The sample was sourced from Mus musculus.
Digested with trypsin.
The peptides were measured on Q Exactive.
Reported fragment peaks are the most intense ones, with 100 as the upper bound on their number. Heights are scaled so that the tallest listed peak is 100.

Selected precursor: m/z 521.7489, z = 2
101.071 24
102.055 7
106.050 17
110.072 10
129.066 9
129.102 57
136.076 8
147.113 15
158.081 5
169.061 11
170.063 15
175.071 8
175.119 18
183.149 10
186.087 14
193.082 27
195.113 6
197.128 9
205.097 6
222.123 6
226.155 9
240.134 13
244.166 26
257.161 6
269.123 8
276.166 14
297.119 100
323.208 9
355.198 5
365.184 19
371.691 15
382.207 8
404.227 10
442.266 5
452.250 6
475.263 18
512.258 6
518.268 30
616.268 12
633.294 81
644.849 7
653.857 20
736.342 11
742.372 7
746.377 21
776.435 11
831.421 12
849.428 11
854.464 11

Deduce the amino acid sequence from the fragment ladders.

Precursor (2+) at m/z 521.7489: neutral mass 1041.483 Da.

y ladder, starting at 19.018 for water plus a proton, read from the C-terminus:
y1 175.119: +156.101 = R
y2 276.166: +101.047 = T
y3 404.227: +128.061 = Q
y4 518.268: +114.041 = N
y5 633.294: +115.026 = D
y6 746.377: +113.083 = L/I
Subtract the last y ion from the whole peptide (MH+): 296.11 = a gap (residues unknown)

b series, reading in from the N-terminus, initial value a proton (1.007):
b? 169.061: +168.054 = a gap (residues unknown)
b? 297.119: +128.058 = Q

The steps fix [168.054 Da]QLDNQTR, where a mass stands for residues that they leave open. Each L may be isoleucine.

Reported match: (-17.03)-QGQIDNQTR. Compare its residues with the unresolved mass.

(-17.03)-QG weighs 168.053, for the gap of 168.054.
The whole peptide comes to 1041.484 Da, against 1041.483 measured.

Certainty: firm, 99%
Ion assignments: 175.119 y1, 276.166 y2, 404.227 y3, 518.268 y4, 633.294 y5, 746.377 y6, 169.061 b2, 297.119 b3, 616.268 y5-NH3, 365.184 y6-NH3^2+, 269.123 a3, 186.087 int(GQ), 101.071 Imm-Q